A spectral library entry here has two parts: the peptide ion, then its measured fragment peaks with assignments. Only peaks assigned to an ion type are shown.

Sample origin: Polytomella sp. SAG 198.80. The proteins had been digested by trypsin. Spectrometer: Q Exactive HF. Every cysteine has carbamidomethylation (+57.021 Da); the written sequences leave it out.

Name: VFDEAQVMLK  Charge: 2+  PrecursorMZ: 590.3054
120.081 23 Imm-F
129.102 10 y(1)-H2O
147.112 6 y(1)
219.148 17 a(2)
260.196 6 y(2)
391.236 11 y(3)
444.171 15 internal-DEAQ
490.302 9 y(4)
689.396 20 y(6)
933.464 100 y(8)
1080.532 35 y(9)
Reliability: near certain

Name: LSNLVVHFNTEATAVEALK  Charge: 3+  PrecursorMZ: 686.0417
315.164 20 b(3)
414.232 12 internal-SNLV
460.274 18 y(4)
559.342 13 y(5)
630.380 22 y(6)
706.855 21 y(13)-H2O^2+
715.863 71 y(13)^2+
731.422 31 y(7)
765.398 19 y(14)^2+
802.461 67 y(8)
1032.546 23 y(10)
1293.661 100 y(12)
Reliability: near certain